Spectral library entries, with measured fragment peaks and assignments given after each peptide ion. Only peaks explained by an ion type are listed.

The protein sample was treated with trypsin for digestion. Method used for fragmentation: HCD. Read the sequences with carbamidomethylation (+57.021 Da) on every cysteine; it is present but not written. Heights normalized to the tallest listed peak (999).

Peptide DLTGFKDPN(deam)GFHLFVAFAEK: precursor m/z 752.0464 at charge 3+
147.11 662 y1
201.12 999 a2
229.12 687 b2
258.15 390 y2-H2O
276.16 174 y2
347.19 195 y3
389.22 178 internal VAFA
494.26 205 y4
565.30 391 y5
664.37 175 y6
665.82 232 b12^2
722.36 205 b13^2
739.38 856 y13^2
777.39 808 b7
811.44 606 y7
924.52 400 y8
1193.55 514 b11
1477.74 168 y13
P(correct): 0.90

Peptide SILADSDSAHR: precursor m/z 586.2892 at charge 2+
157.13 111 internal LA-CO
173.13 999 a2
175.12 304 y1
185.13 84 internal LA
199.18 108 internal IL-CO
201.12 719 b2
227.18 220 internal IL
300.16 91 internal LAD
312.18 52 y2
314.21 211 b3
470.24 441 y4
486.23 99 y9^2
672.31 491 y6
787.33 624 y7
858.37 883 y8
971.45 658 y9
P(correct): 0.99